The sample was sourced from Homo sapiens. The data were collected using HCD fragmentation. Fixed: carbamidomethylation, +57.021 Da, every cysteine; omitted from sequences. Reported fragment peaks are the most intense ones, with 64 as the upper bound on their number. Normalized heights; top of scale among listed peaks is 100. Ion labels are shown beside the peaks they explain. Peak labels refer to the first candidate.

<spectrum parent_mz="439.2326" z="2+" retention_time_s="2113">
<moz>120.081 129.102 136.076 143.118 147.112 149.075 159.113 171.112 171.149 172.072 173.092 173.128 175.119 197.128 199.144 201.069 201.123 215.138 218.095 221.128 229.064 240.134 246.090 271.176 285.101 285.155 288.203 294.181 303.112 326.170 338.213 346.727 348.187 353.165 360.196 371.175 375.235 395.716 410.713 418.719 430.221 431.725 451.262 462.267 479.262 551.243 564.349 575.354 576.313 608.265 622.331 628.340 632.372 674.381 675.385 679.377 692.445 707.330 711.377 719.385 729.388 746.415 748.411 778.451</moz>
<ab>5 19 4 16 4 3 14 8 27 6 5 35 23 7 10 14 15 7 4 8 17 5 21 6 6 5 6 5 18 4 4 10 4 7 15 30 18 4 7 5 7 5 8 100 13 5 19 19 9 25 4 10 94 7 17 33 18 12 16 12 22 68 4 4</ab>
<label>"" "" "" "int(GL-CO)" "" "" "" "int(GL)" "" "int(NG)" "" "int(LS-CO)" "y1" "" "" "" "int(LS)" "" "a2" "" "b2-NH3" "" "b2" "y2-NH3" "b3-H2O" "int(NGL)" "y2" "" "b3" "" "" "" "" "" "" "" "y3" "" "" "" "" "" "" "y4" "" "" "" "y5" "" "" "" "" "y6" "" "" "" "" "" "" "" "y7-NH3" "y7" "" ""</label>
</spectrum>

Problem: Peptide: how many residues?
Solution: 8 residues long.

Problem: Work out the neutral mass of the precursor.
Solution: Subtract 1.00728 from the m/z and multiply the result by 2: 876.451 Da.

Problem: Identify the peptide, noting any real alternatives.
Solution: MNGLSSLR
P(correct): 0.99
Next best: none